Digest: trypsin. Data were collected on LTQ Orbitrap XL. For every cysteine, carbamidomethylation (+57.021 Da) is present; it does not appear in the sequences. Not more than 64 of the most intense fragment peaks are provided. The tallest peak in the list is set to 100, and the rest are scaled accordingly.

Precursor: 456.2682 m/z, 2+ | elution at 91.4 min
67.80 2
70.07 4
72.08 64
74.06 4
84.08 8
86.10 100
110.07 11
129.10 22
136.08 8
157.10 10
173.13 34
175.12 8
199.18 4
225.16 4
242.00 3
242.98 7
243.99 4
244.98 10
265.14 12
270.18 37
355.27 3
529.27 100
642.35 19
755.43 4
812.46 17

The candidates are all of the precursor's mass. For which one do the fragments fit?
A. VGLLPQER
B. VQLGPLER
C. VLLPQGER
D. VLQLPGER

A

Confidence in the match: 99%
Peak identities: 70.07: immonium P; 72.08: immonium V; 86.10: immonium L/I; 129.10: a2; 157.10: b2; 175.12: y1; 265.14: y4(2+); 270.18: b3; 529.27: y4; 642.35: y5; 755.43: y6; 812.46: y7